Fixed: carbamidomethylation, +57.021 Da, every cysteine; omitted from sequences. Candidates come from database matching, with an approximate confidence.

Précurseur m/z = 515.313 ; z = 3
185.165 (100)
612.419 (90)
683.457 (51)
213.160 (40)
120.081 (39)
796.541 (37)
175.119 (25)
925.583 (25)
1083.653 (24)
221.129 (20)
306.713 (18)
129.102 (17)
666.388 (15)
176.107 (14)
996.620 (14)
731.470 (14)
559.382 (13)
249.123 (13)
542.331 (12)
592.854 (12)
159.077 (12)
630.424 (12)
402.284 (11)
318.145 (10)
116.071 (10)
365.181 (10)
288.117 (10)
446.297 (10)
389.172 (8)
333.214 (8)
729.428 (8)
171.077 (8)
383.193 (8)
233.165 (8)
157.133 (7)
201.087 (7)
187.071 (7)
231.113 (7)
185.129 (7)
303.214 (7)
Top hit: VLFTSAELAPIVKR
Probability: 0.99
Matched intensity: 78%; Backbone bonds with an ion: 11 of 13; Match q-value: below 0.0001; Protein: Acyl-CoA synthetase, long-chain fatty acid:CoA ligase (FRAAL1640, Q0RQ81); Protein positions: 104-117; Organism: Frankia alni; Order taken from the database: V1-L2, P10-I11
Fragment assignments: immonium F 120.081, internal LA-CO 157.133, internal SA 159.077, y1 175.119, internal LA 185.129, a2 185.165, internal AE 201.087, b2 213.160, internal FT-CO 221.129, internal FT-H2O 231.113, internal FT 249.123, internal SAE 288.117, y2 303.214, y5++ 306.713, y3 402.284, y10++ 542.331, y11++ 592.854, y5 612.419, y12++ 666.388, y6 683.457, y7 796.541, y8 925.583, y9 996.620, y10 1083.653
Probable second peptide in the scan: EGLTAIISVK, charge 2, m/z 515.81; its peaks: b2 187.071, y3 333.214, y4 446.297, y5 559.382, y7 731.470

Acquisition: The analysed material came from Frankia alni ACN14a. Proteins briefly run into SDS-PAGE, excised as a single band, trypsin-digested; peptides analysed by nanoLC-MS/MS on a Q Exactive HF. Sample details: strain: ACN14a. The proteins had been digested by trypsin.